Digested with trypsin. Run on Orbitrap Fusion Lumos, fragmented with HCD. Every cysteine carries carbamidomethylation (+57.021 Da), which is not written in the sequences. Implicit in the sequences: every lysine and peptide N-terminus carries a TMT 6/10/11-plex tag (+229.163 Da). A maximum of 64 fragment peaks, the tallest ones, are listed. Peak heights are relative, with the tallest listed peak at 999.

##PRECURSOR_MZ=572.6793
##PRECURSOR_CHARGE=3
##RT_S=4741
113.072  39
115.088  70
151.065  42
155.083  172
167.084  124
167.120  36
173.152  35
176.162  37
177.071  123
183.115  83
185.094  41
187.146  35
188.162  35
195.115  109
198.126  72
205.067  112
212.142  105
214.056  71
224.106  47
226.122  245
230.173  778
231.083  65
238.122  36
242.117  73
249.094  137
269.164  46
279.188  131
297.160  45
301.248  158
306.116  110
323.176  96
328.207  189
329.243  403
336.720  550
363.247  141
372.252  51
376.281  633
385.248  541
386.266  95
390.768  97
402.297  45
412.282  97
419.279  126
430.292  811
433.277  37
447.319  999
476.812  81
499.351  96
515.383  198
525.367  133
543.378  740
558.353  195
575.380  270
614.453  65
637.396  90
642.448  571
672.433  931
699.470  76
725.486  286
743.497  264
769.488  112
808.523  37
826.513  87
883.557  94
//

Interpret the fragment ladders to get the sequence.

Precursor record: m/z 572.6793 | charge 3+ | neutral mass 1715.016 Da.

We read the y series from the C-terminus, starting from water plus a proton (19.018):
y1 376.281: +357.263 = K(+229.16)
y2 447.319: +71.038 = A
y3 575.380: +128.061 = Q
y4 672.433: +97.053 = P
y5 769.488: +97.055 = P
y6 826.513: +57.025 = G
From the last y ion to the intact peptide (MH+): 889.51 = a gap, not read here

Reading from the N-terminal end, the b series starts at a proton (1.007):
b1 329.243: +328.236 = V with the terminal +229.16
b2 430.292: +101.049 = T
b3 543.378: +113.086 = L/I
b4 642.448: +99.070 = V
b5 743.497: +101.049 = T

Given the precursor mass, the b ion at 743.497 and the y ion at 826.513 break bonds that are 147.02 apart: M(+15.99)

The spectrum matches VTIVTM(+15.99)GPPQAK, whose calculated mass is 1715.006 Da. The steps do not tell L from I, so the letters chosen there are not shown by the ladders.

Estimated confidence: 99%
Ions assigned: 376.281 = y1 +K, 447.319 = y2 +A, 575.380 = y3 +Q, 672.433 = y4 +P, 336.720 = y4++, 769.488 = y5 +P, 385.248 = y5++, 826.513 = y6 +G, 329.243 = b1 +V, 430.292 = b2 +T, 543.378 = b3 +I, 642.448 = b4 +V, 743.497 = b5 +T, 558.353 = y3-NH3, 328.207 = y4-NH3++, 412.282 = b2-H2O, 525.367 = b3-H2O, 725.486 = b5-H2O, 883.557 = b7-CH4SO, 301.248 = a1, 402.297 = a2, 515.383 = a3, 614.453 = a4, 155.083 = int(GP), 167.120 = int(PP-CO), 177.071 = int(M(+15.99)G-CO), 195.115 = int(PP), 198.126 = int(PQ-CO), 205.067 = int(M(+15.99)G), 226.122 = int(PQ), 231.083 = int(TM(+15.99)-H2O), 249.094 = int(TM(+15.99)), 297.160 = int(PQA), 306.116 = int(TM(+15.99)G), 323.176 = int(PPQ), 230.173 = tag ion